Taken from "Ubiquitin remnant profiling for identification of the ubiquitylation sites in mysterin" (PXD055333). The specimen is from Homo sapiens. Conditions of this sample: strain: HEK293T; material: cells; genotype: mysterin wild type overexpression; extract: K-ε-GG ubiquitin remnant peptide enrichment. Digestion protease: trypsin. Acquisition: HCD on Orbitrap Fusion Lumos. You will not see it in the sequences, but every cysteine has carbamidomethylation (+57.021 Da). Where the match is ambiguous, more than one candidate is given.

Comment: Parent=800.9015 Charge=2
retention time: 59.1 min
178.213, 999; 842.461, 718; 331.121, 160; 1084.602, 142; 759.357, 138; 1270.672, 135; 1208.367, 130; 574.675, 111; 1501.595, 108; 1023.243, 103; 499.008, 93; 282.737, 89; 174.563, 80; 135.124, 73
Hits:
1. SDQWK(gg)PLNLEEK [fairly high]
Elemental formula: C70H109N19O24; Calculated monoisotopic mass: 1599.7893 Da; Mass error: -0.5 ppm; Intensity explained: 42%; Backbone bonds with an ion: 3 of 11; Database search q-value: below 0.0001; Source protein: Eukaryotic translation initiation factor 4 gamma 1 (EIF4G1, Q04637); Protein's organism: Homo sapiens; Measured neutral mass: 1599.788 Da; Order not fixed by the main ion series: S1-Q3, P6-K12
Assigned peaks: 331.121 [b3], 759.357 [b5], 842.461 [y7], 1084.602 [y8], 1270.672 [y9]